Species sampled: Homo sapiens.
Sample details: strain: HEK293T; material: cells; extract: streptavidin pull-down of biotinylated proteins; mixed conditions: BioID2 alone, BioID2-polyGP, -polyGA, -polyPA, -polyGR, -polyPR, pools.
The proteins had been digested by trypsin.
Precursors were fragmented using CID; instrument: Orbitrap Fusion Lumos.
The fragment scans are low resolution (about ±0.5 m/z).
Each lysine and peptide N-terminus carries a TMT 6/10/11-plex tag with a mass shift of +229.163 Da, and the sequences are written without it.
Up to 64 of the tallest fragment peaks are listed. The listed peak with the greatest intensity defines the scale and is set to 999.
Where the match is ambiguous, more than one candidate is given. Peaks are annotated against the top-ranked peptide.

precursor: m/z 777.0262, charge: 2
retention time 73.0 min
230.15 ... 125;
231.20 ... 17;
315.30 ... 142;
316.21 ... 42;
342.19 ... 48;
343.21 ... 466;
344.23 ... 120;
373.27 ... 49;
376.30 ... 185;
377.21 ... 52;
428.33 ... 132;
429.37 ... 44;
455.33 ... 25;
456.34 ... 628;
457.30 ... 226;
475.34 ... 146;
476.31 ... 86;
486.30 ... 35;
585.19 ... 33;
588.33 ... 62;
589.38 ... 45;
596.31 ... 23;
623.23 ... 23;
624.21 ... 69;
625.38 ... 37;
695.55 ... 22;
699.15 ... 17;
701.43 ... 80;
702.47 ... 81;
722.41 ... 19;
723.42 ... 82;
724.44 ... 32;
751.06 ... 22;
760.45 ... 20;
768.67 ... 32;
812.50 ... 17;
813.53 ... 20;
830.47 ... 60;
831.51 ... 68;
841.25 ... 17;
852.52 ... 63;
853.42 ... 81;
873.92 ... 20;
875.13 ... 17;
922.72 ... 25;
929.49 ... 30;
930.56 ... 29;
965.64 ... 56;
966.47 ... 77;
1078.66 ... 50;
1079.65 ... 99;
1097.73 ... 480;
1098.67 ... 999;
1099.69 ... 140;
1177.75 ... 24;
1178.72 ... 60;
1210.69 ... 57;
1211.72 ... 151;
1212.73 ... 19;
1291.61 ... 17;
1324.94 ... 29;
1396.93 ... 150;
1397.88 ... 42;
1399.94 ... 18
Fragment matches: 376.30 is y1 +K, 475.34 is y2 +V, 588.33 is y3 +I, 701.43 is y4 +L, 830.47 is y5 +E, 929.49 is y6 +V, 1097.73 is y8 +PA, 1210.69 is y9 +I, 343.21 is b1 +L, 456.34 is b2 +I, 723.42 is b5 +PAV, 852.52 is b6 +E, 965.64 is b7 +L, 1078.66 is b8 +I, 1177.75 is b9 +V, 812.50 is y5-H2O, 813.53 is y5-NH3, 1079.65 is y8-H2O, 315.30 is a1, 428.33 is a2, 596.31 is a4, 695.55 is a5, 377.21 is y1 iso1, 724.44 is b5 iso1
Proposed peptide: LIPAVELIVK
P(correct): 0.99
Modified residues: only the fixed ones; Chemical formula: C69[13C]8H135N13[15N]2O17; Calculated monoisotopic mass: 1552.0369 Da; Mass error: +0.6 ppm; Share of listed intensity explained: 49%; Bond coverage: 8 of 9; Source protein: ATP-dependent RNA helicase DDX18 (DDX18, Q9NVP1); Residues: 234-243; Species: Homo sapiens; Precursor neutral mass: 1552.038 Da; Specificity: one end was not made by the enzyme